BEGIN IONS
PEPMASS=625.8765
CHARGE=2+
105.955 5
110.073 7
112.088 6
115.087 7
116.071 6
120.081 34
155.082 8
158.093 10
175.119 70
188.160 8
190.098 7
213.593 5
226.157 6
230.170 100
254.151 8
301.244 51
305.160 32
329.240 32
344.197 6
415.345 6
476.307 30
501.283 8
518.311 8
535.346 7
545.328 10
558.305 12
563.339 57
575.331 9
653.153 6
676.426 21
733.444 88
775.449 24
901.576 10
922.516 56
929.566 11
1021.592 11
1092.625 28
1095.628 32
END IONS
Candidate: (+229.16)-VFSIGPVFR (very strong, 99%)
Precursor error: -0.1 ppm
Intensity explained: 84%
Backbone bonds with an ion: 7 of 8
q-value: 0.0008
Stretches of unproven order: P6-V7
Annotated peaks: 112.088 imm. R-NH3; 120.081 imm. F; 155.082 internal GP; 158.093 y1-NH3; 175.119 y1; 230.170 whole tag; 254.151 internal GPV; 301.244 a1; 305.160 y2-NH3; 329.240 b1; 344.197 internal PVF; 476.307 b2; 501.283 y4-NH3; 518.311 y4; 535.346 a3; 545.328 b3-H2O; 558.305 y5-NH3; 563.339 b3; 575.331 y5; 676.426 b4; 733.444 b5; 775.449 y7; 901.576 a7; 922.516 y8; 929.566 b7

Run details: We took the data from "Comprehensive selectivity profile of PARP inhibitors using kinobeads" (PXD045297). Sample origin: Homo sapiens. Sample details: material: lysate mix of HEK293, K-562, HepG2 cells and placenta; method: kinobeads pull-down, TMT labelled. Digestion was done with trypsin.